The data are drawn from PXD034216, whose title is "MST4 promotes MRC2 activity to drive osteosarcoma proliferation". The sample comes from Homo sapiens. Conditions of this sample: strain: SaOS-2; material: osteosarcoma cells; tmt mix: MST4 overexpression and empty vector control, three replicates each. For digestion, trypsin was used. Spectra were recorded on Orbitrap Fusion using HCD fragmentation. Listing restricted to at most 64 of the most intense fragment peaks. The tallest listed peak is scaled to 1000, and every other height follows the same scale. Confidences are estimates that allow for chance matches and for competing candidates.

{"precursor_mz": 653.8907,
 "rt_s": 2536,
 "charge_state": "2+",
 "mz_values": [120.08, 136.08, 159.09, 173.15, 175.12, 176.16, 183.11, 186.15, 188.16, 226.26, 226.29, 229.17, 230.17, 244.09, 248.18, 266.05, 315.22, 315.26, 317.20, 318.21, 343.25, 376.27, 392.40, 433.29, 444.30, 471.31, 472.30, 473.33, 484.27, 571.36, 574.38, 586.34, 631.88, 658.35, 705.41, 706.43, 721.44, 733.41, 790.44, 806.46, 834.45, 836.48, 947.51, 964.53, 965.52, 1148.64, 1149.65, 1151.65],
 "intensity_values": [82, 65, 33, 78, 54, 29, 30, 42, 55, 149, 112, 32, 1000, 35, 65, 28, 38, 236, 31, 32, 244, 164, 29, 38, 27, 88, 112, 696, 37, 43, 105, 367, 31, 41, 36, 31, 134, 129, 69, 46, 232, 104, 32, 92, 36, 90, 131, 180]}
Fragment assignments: 376.27 (y1 +K(tmt)), 473.33 (y2 +P), 574.38 (y3 +T), 721.44 (y4 +F), 964.53 (y6 +QD), 343.25 (b1 +(tmt)-I), 471.31 (b2 +Q), 586.34 (b3 +D), 733.41 (b4 +F), 834.45 (b5 +T), 315.26 (a1), 705.41 (a4), 806.46 (a5), 244.09 (internal-QD), 120.08 (imm(F)), 230.17 (intact tag)
Proposed peptide: (tmt)-IQDFTPK(tmt) (0.99)
Modifications: a TMT 6/10/11-plex tag on the N-terminus and a TMT 6/10/11-plex tag on K7
Chemical formula: C55[13C]8H101N11[15N]2O16
Theoretical neutral mass: 1305.7698 Da
Error: -2.3 ppm
Bonds covered: 6 of 6
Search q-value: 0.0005
Species: Homo sapiens
Measured neutral mass: 1305.767 Da
Residues whose order the peaks leave open: none